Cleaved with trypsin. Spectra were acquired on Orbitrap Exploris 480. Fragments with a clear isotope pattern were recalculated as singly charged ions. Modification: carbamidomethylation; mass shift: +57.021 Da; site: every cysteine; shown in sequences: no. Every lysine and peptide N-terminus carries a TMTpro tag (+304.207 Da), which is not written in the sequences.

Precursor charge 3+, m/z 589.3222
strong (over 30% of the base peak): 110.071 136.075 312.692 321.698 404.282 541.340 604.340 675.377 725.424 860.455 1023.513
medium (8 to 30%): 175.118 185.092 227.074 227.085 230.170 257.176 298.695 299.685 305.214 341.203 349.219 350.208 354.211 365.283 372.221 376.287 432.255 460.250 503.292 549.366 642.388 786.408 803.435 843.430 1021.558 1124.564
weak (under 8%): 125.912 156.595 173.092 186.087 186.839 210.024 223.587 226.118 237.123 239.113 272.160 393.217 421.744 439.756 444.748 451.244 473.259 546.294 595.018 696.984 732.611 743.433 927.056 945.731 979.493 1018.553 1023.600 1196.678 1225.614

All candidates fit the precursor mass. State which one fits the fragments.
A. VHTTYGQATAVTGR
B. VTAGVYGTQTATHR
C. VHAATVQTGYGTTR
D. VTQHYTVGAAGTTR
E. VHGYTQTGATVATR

A, namely VHTTYGQATAVTGR. b and y ions matched in the spectrum: 17 for A, 3 for B, 4 for C, 2 for D and 7 for E.

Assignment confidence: 0.99
What each peak is:
m/z 175.118: y1
m/z 432.255: y4
m/z 503.292: y5
m/z 604.340: y6
m/z 675.377: y7
m/z 803.435: y8
m/z 860.455: y9
m/z 1023.513: y10
m/z 1124.564: y11
m/z 1225.614: y12
m/z 404.282: b1
m/z 541.340: b2
m/z 642.388: b3
m/z 321.698: b3++
m/z 743.433: b4
m/z 372.221: b4++
m/z 546.294: b7++
m/z 786.408: y8-NH3
m/z 393.217: y8-H2O++
m/z 843.430: y9-NH3
m/z 312.692: b3-H2O++
m/z 725.424: b4-H2O
m/z 444.748: b5-H2O++
m/z 473.259: b6-H2O++
m/z 376.287: a1
m/z 173.092: int. AT
m/z 186.087: int. GQ
m/z 239.113: int. HT
m/z 272.160: int. TAV
m/z 110.071: immonium H
m/z 136.075: immonium Y
m/z 305.214: intact tag